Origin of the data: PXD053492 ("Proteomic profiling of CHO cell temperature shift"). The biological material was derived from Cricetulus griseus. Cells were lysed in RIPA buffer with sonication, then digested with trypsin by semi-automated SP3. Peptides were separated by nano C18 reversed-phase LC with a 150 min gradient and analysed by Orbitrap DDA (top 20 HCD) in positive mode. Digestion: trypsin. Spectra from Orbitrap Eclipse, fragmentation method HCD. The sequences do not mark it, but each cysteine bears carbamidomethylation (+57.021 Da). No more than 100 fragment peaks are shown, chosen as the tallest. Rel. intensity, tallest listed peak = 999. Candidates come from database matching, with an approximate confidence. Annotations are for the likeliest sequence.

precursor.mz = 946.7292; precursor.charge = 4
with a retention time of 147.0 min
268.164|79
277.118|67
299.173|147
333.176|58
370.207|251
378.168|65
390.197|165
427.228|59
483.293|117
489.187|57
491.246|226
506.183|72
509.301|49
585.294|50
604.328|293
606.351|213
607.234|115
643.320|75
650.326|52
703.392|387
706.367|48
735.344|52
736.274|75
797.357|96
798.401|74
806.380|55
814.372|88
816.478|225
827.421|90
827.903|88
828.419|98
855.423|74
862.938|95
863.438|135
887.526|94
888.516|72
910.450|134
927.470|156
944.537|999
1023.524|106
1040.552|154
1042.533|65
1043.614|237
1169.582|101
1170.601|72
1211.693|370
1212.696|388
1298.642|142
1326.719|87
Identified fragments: y3 333.176, y4 390.197, y5 491.246, y6 604.328, y7 703.392, y8 816.478, y9 887.526, y10 944.537, y11 1043.614, y13 1211.693, y13++ 606.351, y14 1326.719, b3 299.173, b4 370.207, b5 483.293, b6 643.320, b9 927.470, b10 1040.552, b11 1169.582, b12 1298.642, b8-NH3 797.357, b9-NH3 910.450, b10-NH3 1023.524, int PAV 268.164, int FE 277.118, int ETF 378.168, int LNQA 427.228, int FEND 506.183, y13 isotope 1212.696
Leading candidate: ALNALCNGLIEELNQALETFENDPAVGAIVLTGGEK
Assignment confidence: secure, 99%
Modifications: only the fixed ones
Elemental formula: C164H267N43O57S
Mass error: -4.2 ppm
Share of listed intensity explained: 79%
Precursor neutral mass: 3782.888 Da
Residues the ladder does not order: A1-N3, N7-L9, L13-N22, P24-A25, G34-K36